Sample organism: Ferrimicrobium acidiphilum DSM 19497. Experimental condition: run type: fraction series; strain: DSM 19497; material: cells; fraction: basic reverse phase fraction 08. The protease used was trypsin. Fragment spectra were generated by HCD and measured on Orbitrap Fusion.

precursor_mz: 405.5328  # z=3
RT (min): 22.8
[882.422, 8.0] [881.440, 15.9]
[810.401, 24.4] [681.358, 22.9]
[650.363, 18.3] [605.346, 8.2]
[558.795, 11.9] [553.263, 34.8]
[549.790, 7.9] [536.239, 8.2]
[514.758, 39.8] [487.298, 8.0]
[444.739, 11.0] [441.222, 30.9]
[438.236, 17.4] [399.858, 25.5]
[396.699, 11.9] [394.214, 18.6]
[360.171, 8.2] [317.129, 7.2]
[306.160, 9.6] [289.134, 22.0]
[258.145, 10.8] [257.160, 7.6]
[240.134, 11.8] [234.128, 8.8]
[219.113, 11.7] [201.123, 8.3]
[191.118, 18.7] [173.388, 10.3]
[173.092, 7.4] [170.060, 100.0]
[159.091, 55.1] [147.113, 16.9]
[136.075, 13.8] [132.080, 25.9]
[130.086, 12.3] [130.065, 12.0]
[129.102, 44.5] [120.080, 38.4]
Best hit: WFAEKDYQK
Assignment confidence: high
Close rivals: nothing close
Formula: C58H79N13O16; Matched intensity: 60%; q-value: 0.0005; Source protein: Small ribosomal subunit protein uS3 (rpsC, A0A0D8FWT4); Residues: 22-30; Species: Ferrimicrobium acidiphilum; Measured neutral mass: 1213.577 Da; Order not fixed by the main ion series: Y7-Q8
Fragment assignments: immonium F 120.080; y1-18 129.102; y1-17 130.086; immonium Y 136.075; y1 147.113; immonium W 159.091; int FA-28 191.118; int FA 219.113; y2-18 257.160; y2-17 258.145; a2 306.160; y6-18^2 396.699; p-17^3 399.858; y3 438.236; y7^2 441.222; y8^2 514.758; y4-17 536.239; y4 553.263; y5 681.358; y6 810.401; y7 881.440